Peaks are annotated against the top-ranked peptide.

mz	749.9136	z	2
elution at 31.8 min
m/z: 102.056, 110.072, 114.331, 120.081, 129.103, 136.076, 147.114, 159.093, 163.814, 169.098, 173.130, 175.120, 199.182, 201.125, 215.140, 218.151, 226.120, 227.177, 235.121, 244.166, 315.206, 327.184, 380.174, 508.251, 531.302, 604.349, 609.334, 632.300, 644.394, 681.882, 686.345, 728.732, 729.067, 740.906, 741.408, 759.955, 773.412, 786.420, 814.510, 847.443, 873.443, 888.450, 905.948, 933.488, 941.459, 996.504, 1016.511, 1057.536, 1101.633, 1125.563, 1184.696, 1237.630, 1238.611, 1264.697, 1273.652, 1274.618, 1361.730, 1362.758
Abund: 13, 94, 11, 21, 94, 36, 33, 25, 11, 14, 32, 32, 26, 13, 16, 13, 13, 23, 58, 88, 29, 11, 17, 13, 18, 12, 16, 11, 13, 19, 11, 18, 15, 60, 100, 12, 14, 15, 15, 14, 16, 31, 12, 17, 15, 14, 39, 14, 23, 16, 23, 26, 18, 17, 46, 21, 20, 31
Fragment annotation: {"immonium H": 110.07, "y1-H2O": 129.10, "immonium Y": 136.08, "y1": 147.11, "immonium W": 159.09, "b2": 235.12, "y2": 244.17, "b3-H2O": 380.17, "y6": 644.39, "p-H2O(2+)": 740.91, "p-H2O(2+) M+1": 741.41, "y8": 814.51, "y10": 1101.63, "b11-H2O": 1237.63, "y11": 1264.70, "y12": 1361.73}
Best hit: HPYTWGLLSSLPK
Certainty: 99%
Modified residues: none
Theoretical neutral mass: 1497.7980 Da
Explained intensity: 48%
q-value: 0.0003
Species: Acididesulfobacillus acetoxydans
Precursor neutral mass: 1497.813 Da
Stretches of unproven order: T4-W5, G6-L7, L8-L11

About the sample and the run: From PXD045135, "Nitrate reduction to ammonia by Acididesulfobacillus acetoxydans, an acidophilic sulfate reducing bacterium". Organism(s): Acididesulfobacillus acetoxydans. Recorded for this sample: strain: DSM 29876; material: cells; medium: anoxic basal medium with glycerol and yeast extract; time: mid-exponential phase; treatment: nitrate as electron acceptor (20 mM nitrate). Proteolysis: trypsin. Run on Orbitrap Exploris 480, fragmented with HCD.